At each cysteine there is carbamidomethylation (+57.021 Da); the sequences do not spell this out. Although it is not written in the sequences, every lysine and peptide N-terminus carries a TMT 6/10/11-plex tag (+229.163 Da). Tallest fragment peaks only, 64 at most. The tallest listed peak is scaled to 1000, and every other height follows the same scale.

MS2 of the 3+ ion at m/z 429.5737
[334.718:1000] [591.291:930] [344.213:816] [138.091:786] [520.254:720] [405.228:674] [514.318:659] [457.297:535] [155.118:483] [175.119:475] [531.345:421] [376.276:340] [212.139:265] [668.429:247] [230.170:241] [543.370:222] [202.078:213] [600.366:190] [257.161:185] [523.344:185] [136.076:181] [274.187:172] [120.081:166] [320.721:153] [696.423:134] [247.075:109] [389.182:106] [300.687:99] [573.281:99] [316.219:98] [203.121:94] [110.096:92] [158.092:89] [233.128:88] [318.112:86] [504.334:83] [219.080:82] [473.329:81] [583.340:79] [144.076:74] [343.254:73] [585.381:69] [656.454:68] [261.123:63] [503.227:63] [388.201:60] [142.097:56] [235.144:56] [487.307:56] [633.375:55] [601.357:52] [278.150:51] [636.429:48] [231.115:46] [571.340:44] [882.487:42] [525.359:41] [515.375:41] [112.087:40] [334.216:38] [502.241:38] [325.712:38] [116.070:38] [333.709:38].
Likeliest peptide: NLGS(-h2o)IADMVR (likely)
Measured neutral mass: 1285.699 Da
Marked peaks:
m/z 175.119: y_1
m/z 274.187: y_2
m/z 405.228: y_3
m/z 520.254: y_4
m/z 591.291: y_5
m/z 344.213: b_1
m/z 457.297: b_2
m/z 514.318: b_3
m/z 583.340: b_4
m/z 696.423: b_5
m/z 882.487: b_7
m/z 158.092: y_1-NH3
m/z 257.161: y_2-NH3
m/z 388.201: y_3-NH3
m/z 502.241: y_4-H2O
m/z 503.227: y_4-NH3
m/z 573.281: y_5-H2O
m/z 316.219: a_1
m/z 668.429: a_5
m/z 203.121: int MV-CO
m/z 219.080: int DM-CO
m/z 231.115: int MV
m/z 247.075: int DM
m/z 318.112: int ADM
m/z 112.087: immonium R-NH3
m/z 230.170: cleaved tag

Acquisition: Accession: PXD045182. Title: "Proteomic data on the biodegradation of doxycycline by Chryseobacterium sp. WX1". Organism of origin: Chryseobacterium sp. P567. Experimental condition: strain: WX1; material: cells; time: 24 h; medium: doxycycline degradation medium. Peptides were generated by digestion with trypsin. Instrument = Orbitrap Exploris 480; fragmentation = HCD.